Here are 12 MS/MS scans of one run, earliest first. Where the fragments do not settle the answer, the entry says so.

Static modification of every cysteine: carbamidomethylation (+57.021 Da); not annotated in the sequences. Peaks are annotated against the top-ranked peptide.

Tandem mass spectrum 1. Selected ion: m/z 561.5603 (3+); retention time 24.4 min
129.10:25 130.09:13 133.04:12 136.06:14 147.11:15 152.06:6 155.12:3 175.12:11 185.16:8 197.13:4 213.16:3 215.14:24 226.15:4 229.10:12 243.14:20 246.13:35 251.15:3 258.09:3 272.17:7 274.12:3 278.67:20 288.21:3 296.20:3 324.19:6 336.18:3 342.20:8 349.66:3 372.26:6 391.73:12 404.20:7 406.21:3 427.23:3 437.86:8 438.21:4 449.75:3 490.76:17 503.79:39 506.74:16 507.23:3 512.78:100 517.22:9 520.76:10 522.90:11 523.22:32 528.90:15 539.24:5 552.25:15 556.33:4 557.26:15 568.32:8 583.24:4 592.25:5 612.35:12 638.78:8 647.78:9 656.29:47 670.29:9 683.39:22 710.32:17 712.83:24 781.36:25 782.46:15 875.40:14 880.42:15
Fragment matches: {"y1 +K": 147.11, "y3 +PC": 404.20, "y7": 875.40, "y7 2+": 438.21, "y8 2+ +H": 506.74, "y9 2+ +T": 557.26, "b2 +CL": 274.12, "y1-H2O": 129.10, "y1-NH3": 130.09, "y11-H3PO4 2+": 656.29, "y12-H3PO4 2+": 712.83, "a1": 133.04, "a2": 246.13, "precursor-H3PO4 3+": 528.90}
Peptide call: CLS[Phospho]ETHGEREPCK [secure, 98%]
Formula: C63H104N21O27PS2
Calculated monoisotopic mass: 1681.6590 Da
Error: +0.1 ppm
Matched intensity: 29%
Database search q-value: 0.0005

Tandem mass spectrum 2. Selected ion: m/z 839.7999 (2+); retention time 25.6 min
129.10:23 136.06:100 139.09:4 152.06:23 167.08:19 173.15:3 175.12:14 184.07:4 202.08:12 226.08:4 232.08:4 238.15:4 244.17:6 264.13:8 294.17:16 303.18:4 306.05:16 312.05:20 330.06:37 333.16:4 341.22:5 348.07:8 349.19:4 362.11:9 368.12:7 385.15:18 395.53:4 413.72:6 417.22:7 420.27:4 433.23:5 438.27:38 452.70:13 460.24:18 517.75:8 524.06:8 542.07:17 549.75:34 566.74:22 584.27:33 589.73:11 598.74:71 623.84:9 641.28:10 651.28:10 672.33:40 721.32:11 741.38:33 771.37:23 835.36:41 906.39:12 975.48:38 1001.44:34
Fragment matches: {"y1 +R": 175.12, "y2 +Q": 303.18, "y3 +N": 417.22, "y5 +SM[Oxidation]": 651.28, "y7 +PS": 835.36, "y10 2+ +PPS[Phospho]": 598.74, "b2 +NS": 202.08, "y7-CH4SO": 771.37, "y8-H3PO4 2+": 452.70, "y9-H3PO4": 1001.44, "y10-H3PO4 2+": 549.75, "y10-CH4SO 2+": 566.74, "y10-H2O 2+": 589.73, "b2-H2O": 184.07, "b4-H3PO4": 385.15, "internal S[Phospho]PP": 362.11}
Peptide call: NSNS[Phospho]PPS[Phospho]PSSM[Oxidation]NQR [secure, 98%]
Formula: C58H97N21O31P2S
Calculated monoisotopic mass: 1677.5855 Da
Error: -0.2 ppm
Matched intensity: 35%
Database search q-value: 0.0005

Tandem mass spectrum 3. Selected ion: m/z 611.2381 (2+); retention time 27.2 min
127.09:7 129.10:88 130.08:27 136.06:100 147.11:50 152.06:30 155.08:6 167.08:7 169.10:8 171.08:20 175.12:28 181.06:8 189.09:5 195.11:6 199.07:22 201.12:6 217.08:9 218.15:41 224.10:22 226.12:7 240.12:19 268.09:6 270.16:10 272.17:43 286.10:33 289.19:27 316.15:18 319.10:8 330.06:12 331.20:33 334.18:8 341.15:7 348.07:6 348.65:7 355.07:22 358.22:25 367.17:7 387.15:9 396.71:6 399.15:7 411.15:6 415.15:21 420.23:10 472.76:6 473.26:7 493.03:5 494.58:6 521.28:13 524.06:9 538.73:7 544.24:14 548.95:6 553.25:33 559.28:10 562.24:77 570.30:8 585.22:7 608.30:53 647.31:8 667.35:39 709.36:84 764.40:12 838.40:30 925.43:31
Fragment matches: {"y1 +K": 147.11, "y2 +A": 218.15, "y3 +A": 289.19, "y4 +M": 420.23, "y5 +T": 521.28, "y6 +S": 608.30, "y7 +T": 709.36, "y8 +E": 838.40, "y9 +S": 925.43, "y1-H2O": 129.10, "y1-NH3": 130.08, "y2-NH3": 201.12, "b2-H3PO4": 199.07, "b3-H3PO4": 286.10, "b4-H3PO4": 415.15, "precursor-H3PO4 2+": 562.24}
Peptide call: S[Phospho]ESETSTMAAK [probable, 95%]
Formula: C44H77N12O24PS
Calculated monoisotopic mass: 1220.4632 Da
Error: -1.3 ppm
Matched intensity: 47%
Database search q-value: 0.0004

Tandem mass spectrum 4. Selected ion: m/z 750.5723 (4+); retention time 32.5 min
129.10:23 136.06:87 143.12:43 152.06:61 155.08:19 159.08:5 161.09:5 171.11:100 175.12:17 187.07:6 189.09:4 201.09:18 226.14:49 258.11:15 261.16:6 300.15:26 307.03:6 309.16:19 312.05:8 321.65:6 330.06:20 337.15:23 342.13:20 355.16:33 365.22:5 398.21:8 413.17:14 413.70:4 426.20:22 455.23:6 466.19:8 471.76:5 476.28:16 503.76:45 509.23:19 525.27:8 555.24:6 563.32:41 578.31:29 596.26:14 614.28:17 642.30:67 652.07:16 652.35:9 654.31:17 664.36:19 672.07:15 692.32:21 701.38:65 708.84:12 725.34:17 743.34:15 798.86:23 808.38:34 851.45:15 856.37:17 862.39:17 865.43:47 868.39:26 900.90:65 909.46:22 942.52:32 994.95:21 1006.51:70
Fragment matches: {"y2 +NK": 261.16, "y3 +H": 398.21, "y5 +PM[Oxidation]": 642.30, "y5 2+": 321.65, "y8 +PAV": 909.46, "y8 2+": 455.23, "y9 +P": 1006.51, "y9 2+": 503.76, "y13 2+": 708.84, "b2 +VA": 171.11, "b3 +E": 300.15, "b6 +PGA": 525.27, "b7 +E": 654.31, "b8 +A": 725.34, "y1-H2O": 129.10, "y5-CH4SO": 578.31, "y9-CH4SO 2+": 471.76, "y14-H3PO4 2+": 743.34, "y17-H3PO4 2+": 900.90, "y19-H3PO4 2+": 994.95, "b9-H2O": 808.38, "a2": 143.12, "internal GAE": 258.11, "internal AEPG": 355.16, "internal PPAV": 365.22, "internal PGAEA": 426.20}
Peptide call: VAEPGAEATSSTGEES[Phospho]GSEHPPAVPM[Oxidation]HNK [probable, 90%]; VAEPGAEATSSTGEESGS[Phospho]EHPPAVPM[Oxidation]HNK [outside chance, 10%]
The site of the modification is ambiguous.
Formula: C120H188N35O51PS
Calculated monoisotopic mass: 2998.2652 Da
Error: -1.7 ppm
Matched intensity: 46%

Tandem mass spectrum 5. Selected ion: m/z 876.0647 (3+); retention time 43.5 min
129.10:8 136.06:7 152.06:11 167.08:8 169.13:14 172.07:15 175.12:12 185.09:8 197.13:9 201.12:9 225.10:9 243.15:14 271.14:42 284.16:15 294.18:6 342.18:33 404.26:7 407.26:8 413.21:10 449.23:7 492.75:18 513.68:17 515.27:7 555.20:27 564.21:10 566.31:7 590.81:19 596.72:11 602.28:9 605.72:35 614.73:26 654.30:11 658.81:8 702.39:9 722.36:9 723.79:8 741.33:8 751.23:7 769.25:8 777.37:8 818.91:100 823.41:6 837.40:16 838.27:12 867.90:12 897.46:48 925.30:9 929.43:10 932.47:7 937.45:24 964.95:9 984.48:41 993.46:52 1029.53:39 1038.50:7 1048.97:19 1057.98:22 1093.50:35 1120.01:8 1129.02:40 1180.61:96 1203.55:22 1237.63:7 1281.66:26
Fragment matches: {"y5": 566.31, "y8 +PSF": 897.46, "y8 2+": 449.23, "y9 +S": 984.48, "y9 2+": 492.75, "y11 +PV": 1180.61, "y11 2+": 590.81, "y12 +T": 1281.66, "b2 +HS": 225.10, "b6": 769.25, "b13 2+": 723.79, "y1-H2O": 129.10, "b7-H2O": 838.27, "b9-H2O 2+": 513.68, "b10-H2O 2+": 564.21, "b11-H2O 2+": 614.73, "internal PVS": 284.16, "internal PSFAHN": 654.30}
Peptide call: HSS[Phospho]ETFSSTTTVTPVSPSFAHNPK [uncertain, 55%]; HSSET[Phospho]FSSTTTVTPVSPSFAHNPK [outside chance, 20%]; HS[Phospho]SETFSSTTTVTPVSPSFAHNPK [outside chance, 10%]; anything else [outside chance, 15%]
The site of the modification is ambiguous.

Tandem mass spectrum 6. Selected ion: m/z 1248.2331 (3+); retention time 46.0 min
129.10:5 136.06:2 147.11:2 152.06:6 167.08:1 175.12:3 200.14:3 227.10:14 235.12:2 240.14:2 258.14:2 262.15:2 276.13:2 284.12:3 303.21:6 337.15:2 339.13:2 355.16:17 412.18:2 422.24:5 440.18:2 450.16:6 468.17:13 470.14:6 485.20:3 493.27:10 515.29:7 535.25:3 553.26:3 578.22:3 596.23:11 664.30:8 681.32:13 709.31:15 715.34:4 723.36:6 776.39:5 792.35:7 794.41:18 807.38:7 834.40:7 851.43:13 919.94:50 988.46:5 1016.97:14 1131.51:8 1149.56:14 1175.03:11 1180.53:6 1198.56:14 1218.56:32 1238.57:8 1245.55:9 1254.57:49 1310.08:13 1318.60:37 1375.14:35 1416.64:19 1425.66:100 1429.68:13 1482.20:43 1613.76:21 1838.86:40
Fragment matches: {"y1 +K": 147.11, "y3 +FQ": 422.24, "y4 +A": 493.27, "y6 +TE": 723.36, "y7 +Q": 851.43, "y12": 1429.68, "y12 2+": 715.34, "y14 +PS": 1613.76, "y14 2+": 807.38, "y17 +PGA": 1838.86, "y17 2+": 919.94, "y18 2+ +H": 988.46, "y19 2+ +G": 1016.97, "y24 2+": 1254.57, "y1-H2O": 129.10, "y2-NH3": 258.14, "y7-NH3": 834.40, "y24-H2O 2+": 1245.55, "y25-H2O 2+": 1310.08, "b6-H3PO4": 553.26, "b7-H3PO4": 681.32, "b8-H3PO4": 794.41, "internal GPE": 284.12, "internal PEQ-H2O": 337.15, "internal PEQ": 355.16, "internal GPEQ": 412.18}
Peptide call: LSS[Phospho]GPEQITLEASSTEGHPGAPSPQHTDQTEAFQK [uncertain, 45%]; LS[Phospho]SGPEQITLEASSTEGHPGAPSPQHTDQTEAFQK [uncertain, 40%]; anything else [outside chance, 15%]
The site of the modification is ambiguous.

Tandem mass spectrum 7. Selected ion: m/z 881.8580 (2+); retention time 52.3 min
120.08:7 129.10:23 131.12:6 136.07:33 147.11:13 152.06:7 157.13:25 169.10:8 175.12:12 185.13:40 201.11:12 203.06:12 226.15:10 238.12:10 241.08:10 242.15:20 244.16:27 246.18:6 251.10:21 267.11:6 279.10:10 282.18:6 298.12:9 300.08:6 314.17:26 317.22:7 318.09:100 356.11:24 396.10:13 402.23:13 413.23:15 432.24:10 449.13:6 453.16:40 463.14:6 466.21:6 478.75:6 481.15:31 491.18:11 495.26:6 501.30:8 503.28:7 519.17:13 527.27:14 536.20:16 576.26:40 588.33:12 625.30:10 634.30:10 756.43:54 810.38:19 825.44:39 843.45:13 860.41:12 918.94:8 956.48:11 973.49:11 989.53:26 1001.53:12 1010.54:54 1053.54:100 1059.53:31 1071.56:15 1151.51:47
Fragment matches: {"y1 +K": 147.11, "y2 +P": 244.16, "y4 +SA": 402.23, "y5 +V": 501.30, "y6 +S": 588.33, "y8 +PA": 756.43, "y11 +PMS[Phospho]": 1151.51, "y11 2+": 576.26, "b2 +SD": 203.06, "b3 +D": 318.09, "b4 +Y": 481.15, "y1-H2O": 129.10, "y2-H2O": 226.15, "y9-H3PO4": 825.44, "y9-H3PO4 2+": 413.23, "y10-H3PO4": 956.48, "y10-H3PO4 2+": 478.75, "y11-H3PO4": 1053.54, "y11-H3PO4 2+": 527.27, "b3-H2O": 300.08, "b4-H2O": 463.14, "a4": 453.16, "internal PA": 169.10, "internal DY-CO": 251.10, "internal DY": 279.10, "internal PMS[Phospho]": 396.10}
Peptide call: SDDYMPMS[Phospho]PASVSAPK [secure, 99%]
Formula: C71H112N17O29PS2
Calculated monoisotopic mass: 1761.6991 Da
Error: +1.3 ppm
Matched intensity: 55%

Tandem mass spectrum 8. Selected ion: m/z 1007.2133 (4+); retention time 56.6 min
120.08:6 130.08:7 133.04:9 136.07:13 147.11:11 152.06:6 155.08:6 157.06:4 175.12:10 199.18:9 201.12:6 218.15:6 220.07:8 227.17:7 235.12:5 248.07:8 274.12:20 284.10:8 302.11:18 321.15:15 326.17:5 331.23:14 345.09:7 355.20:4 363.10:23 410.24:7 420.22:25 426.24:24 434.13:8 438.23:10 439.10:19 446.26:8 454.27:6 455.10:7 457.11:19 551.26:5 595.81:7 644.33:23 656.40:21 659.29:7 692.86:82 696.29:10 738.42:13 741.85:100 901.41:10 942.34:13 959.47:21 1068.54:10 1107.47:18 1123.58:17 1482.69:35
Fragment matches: {"y1 +K": 147.11, "y2 +A": 218.15, "y3 +L": 331.23, "y4 +D": 446.26, "y6 +PL": 656.40, "b2 +CS": 248.07, "b3 +D": 363.10, "b4 +A": 434.13, "y2-NH3": 201.12, "b3-H2O": 345.09, "a1": 133.04, "a2": 220.07}
Peptide call: CSDAAGYPHATHDLEGPPLDAYSIQGQHTIS[Phospho]PLDLAK [favoured, 70%]; CSDAAGYPHATHDLEGPPLDAYSIQGQHT[Phospho]ISPLDLAK [outside chance, 5%]; anything else [outside chance, 25%]
The site of the modification is ambiguous.

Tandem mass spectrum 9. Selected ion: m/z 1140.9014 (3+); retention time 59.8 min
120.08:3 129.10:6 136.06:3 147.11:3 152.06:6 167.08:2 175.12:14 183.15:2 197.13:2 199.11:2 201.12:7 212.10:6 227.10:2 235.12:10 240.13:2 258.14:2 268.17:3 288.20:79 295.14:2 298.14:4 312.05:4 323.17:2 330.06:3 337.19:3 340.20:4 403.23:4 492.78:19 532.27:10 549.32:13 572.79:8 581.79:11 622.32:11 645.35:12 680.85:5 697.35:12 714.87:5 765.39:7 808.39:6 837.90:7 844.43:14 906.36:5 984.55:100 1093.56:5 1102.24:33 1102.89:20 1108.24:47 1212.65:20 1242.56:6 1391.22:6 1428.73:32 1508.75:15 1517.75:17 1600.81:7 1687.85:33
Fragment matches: {"y1 +R": 175.12, "y2 +L": 288.20, "y3 +D": 403.23, "y4 +E": 532.27, "y5 +I": 645.35, "y8 +PNK": 984.55, "y8 2+": 492.78, "y9 2+ +I": 549.32, "y10 +D": 1212.65, "y12 +SE": 1428.73, "y12 2+": 714.87, "y13 2+ +T": 765.39, "y14 +A": 1600.81, "y15 +S": 1687.85, "y15 2+": 844.43, "b3-H3PO4": 298.14, "b8-H2O": 906.36, "b11-H3PO4": 1093.56, "a2": 201.12, "precursor-H3PO4 3+": 1108.24, "internal TP": 199.11, "internal PN": 212.10, "internal GLS-H2O": 240.13, "internal GLS": 258.14, "internal PGL": 268.17, "internal PNK": 340.20, "internal PNKIED": 697.35}
Peptide call: EVS[Phospho]SRPSTPGLSVVSGISATSEDIPNKIEDLR [outside chance, 30%]; EVSS[Phospho]RPSTPGLSVVSGISATSEDIPNKIEDLR [outside chance, 25%]; EVSSRPST[Phospho]PGLSVVSGISATSEDIPNKIEDLR [outside chance, 20%]; EVSSRPS[Phospho]TPGLSVVSGISATSEDIPNKIEDLR [outside chance, 15%]; anything else [outside chance, 10%]
The site of the modification is ambiguous.

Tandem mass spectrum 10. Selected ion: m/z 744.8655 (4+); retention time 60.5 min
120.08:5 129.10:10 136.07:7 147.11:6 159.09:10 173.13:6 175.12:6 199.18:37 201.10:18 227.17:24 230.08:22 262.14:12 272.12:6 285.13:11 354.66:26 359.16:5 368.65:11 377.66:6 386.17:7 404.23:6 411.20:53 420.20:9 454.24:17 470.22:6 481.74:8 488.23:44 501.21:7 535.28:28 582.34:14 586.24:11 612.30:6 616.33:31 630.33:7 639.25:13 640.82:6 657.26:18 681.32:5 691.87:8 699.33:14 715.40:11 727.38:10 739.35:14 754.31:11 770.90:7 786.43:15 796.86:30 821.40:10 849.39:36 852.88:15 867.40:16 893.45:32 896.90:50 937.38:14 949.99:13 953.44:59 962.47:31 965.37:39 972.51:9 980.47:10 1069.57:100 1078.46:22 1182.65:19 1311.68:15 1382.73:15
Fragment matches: {"y1 +K": 147.11, "y2 +D": 262.14, "y4 +PE": 488.23, "y5 +K": 616.33, "y6 +V": 715.40, "y7 +A": 786.43, "y8 +W": 972.51, "y9 +P": 1069.57, "y9 2+": 535.28, "y10 +L": 1182.65, "y11 +E": 1311.68, "y12 +A": 1382.73, "y12 2+": 691.87, "y13 2+ +A": 727.38, "y14 2+ +S": 770.90, "y17 2+ +SGT": 893.45, "y18 2+ +I": 949.99, "b2 +FH": 285.13, "b4 +DT": 501.21, "b8": 965.37, "b9 +L": 1078.46, "y1-H2O": 129.10, "y4-H2O": 470.22, "b6-H3PO4": 657.26, "b7-H3PO4": 754.31, "b7-H3PO4 2+": 377.66, "b8-H3PO4": 867.40, "b9-H3PO4": 980.47, "a8": 937.38, "internal LL-CO": 199.18, "internal LL": 227.17, "internal AAE": 272.12, "internal SAAE": 359.16, "internal PWAV": 454.24, "internal PWAVK": 582.34, "imm F": 120.08}
Peptide call: FHDTSS[Phospho]PLLISGTSAAELPWAVKPEDK [favoured, 75%]; FHDTS[Phospho]SPLLISGTSAAELPWAVKPEDK [outside chance, 25%]
The site of the modification is ambiguous.

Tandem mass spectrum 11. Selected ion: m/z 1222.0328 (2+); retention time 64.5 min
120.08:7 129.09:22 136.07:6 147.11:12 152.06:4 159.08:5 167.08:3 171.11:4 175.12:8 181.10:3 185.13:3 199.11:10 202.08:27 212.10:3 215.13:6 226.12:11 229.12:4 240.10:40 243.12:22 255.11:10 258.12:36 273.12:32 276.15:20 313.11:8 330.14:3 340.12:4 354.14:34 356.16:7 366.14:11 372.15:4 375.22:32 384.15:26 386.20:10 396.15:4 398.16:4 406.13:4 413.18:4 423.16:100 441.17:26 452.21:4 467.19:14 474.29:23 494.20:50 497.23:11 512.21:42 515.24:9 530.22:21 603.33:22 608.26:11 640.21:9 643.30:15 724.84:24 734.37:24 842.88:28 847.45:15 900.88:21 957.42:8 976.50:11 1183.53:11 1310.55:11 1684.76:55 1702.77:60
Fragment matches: {"y1 +K": 147.11, "y2 +E": 276.15, "y3 +V": 375.22, "y4 +V": 474.29, "y5 +E": 603.33, "y6 +M": 734.37, "y7 +L": 847.45, "y8 +E": 976.50, "y15 2+": 900.88, "y16 2+ +L": 957.42, "b3 +EQN": 372.15, "b5 +SA": 530.22, "b6 +L": 643.30, "y15-H3PO4": 1702.77, "b2-H2O": 240.10, "b3-H2O": 354.14, "b4-H2O": 441.17, "b5-H2O": 512.21, "internal NSA-H2O": 255.11, "internal NSA": 273.12, "internal QNS": 330.14, "internal NSAL": 386.20}
Peptide call: EQNSALPTSS[Phospho]QDEELMEVVEK [uncertain, 45%]; EQNSALPTS[Phospho]SQDEELMEVVEK [outside chance, 30%]; EQNSALPT[Phospho]SSQDEELMEVVEK [outside chance, 25%]
The site of the modification is ambiguous.

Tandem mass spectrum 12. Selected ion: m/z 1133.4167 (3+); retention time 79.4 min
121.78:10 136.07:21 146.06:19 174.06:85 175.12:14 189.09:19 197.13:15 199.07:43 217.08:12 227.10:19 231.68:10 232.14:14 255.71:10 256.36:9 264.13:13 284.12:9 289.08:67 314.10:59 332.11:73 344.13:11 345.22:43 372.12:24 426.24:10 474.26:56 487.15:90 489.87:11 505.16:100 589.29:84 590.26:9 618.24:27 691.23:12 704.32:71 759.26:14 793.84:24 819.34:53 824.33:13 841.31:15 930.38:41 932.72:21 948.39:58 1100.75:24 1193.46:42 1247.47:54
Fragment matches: {"y1 +R": 175.12, "y2 +G": 232.14, "y3 +L": 345.22, "y4 +E": 474.26, "y5 +D": 589.29, "y6 +D": 704.32, "y7 +D": 819.34, "y8 +E": 948.39, "y8-H2O": 930.38, "y11-H3PO4": 1247.47, "y14-H3PO4 2+": 793.84, "precursor-H3PO4 3+": 1100.75, "internal GPE": 284.12, "internal DTD-H2O": 314.10, "internal DTD": 332.11, "imm Y": 136.07}
Peptide call: MDTDLY[Phospho]DEFGNYIGPELDS[Phospho]DEDDDELGR [uncertain, 45%]; MDT[Phospho]DLYDEFGNYIGPELDS[Phospho]DEDDDELGR [outside chance, 30%]; MDTDLYDEFGNY[Phospho]IGPELDS[Phospho]DEDDDELGR [outside chance, 15%]
The site of the modification is ambiguous.

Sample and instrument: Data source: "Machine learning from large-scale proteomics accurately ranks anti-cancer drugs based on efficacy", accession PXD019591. The sample comes from Homo sapiens. Sample conditions: material: cancer cell line. Proteins were subjected to digestion with trypsin. What were the spectra measured on? Q Exactive Plus.